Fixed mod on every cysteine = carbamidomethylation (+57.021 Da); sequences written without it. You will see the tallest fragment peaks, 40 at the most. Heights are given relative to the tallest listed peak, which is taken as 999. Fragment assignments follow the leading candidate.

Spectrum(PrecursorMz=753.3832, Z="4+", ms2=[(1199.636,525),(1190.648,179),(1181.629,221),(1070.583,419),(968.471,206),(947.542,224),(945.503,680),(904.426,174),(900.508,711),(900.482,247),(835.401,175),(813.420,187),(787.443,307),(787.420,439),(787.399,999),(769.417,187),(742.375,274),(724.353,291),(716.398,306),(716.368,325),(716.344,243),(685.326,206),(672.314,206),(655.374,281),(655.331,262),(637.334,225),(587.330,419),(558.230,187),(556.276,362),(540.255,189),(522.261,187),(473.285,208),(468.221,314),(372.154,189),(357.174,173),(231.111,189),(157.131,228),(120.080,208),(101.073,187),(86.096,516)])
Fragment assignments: imm. L/I at 86.096, a2 at 157.131, internal-LQD at 357.174, internal-QDQ at 372.154, y4 at 473.285, b5 at 556.276, y5 at 587.330, b6-18 at 637.334, b6 at 655.331, y6 at 716.368, b7-18 at 724.353, b7 at 742.375, y14-18^2 at 769.417, y7 at 787.399, y8 at 900.482, y10 at 1070.583, y11-18 at 1181.629, y11 at 1199.636
Best candidate: ALQDQVSIQSADAQEQVEGLLAENNALR
Confidence in the match: 0.90
Lower-ranked matches: -
Modifications: none
Mass error: +1.1 ppm
Matched intensity: 50%
Backbone bonds with an ion: 10 of 27
Source protein: GRIP1-associated protein 1 (GRIPAP1, Q4V328)
Location: 312-339
Species: Homo sapiens
Order not fixed by the main ion series: A1-Q5, I8-V17, G19-L20, N25-R28

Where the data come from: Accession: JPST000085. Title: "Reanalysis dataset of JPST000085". Sample organism: Homo sapiens. The sample: strain: 585A1 induced pluripotent stem cell line; material: cells. Proteins were subjected to digestion with trypsin. Spectrometer: TripleTOF 5600.